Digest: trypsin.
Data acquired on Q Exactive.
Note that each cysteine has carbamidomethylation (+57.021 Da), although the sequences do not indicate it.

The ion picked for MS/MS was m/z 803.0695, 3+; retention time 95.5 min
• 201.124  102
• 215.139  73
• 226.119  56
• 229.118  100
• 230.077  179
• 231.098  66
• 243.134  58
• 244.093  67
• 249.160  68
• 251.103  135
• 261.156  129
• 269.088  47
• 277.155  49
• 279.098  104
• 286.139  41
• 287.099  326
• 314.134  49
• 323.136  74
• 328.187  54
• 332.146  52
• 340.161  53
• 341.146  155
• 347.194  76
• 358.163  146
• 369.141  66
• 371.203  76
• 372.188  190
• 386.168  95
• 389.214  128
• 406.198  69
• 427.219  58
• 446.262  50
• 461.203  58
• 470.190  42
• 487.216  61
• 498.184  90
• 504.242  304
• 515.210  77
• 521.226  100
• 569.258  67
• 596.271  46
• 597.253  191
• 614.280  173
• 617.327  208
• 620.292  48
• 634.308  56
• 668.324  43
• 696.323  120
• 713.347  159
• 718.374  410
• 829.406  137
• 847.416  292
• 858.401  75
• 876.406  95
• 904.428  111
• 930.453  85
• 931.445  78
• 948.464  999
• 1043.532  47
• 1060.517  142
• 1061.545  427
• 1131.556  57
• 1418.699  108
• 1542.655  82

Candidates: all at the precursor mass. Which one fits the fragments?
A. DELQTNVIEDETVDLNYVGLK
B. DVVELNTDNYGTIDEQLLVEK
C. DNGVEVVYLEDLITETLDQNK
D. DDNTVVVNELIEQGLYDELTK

Final answer: C, DNGVEVVYLEDLITETLDQNK.

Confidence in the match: 99%
Ions assigned:
- 948.464: y8
- 1061.545: y9
- 718.374: y6
- 287.099: b3
- 504.242: y4
- 847.416: y7
- 617.327: y5
- 597.253: b6-17
- 372.188: y3-17
- 230.077: b2
- 614.280: b6
- 713.347: b7
- 358.163: int. LED
- 829.406: y7-18
- 261.156: y2
- 389.214: y3
- 696.323: b7-17
- 1418.699: y12
- 201.124: int. VE-28
- 521.226: int. YLED
- 229.118: int. VE
- 386.168: b4
- 876.406: b8
- 498.184: b5-17
- 930.453: y8-18
- 931.445: y8-17
- 515.210: b5
- 371.203: y3-18
- 858.401: b8-18
- 215.139: int. IT
- 406.198: int. YLE
- 249.160: int. YL-28
- 244.093: int. DQ
- 231.098: int. TE
- 369.141: b4-17
- 487.216: y4-17
- 243.134: int. LE
- 328.187: int. VEV
- 332.146: int. TET
- 314.134: int. TET-18
- 277.155: int. YL
- 269.088: b3-18
- 1043.532: y9-18
- 596.271: b6-18
- 286.139: int. GVE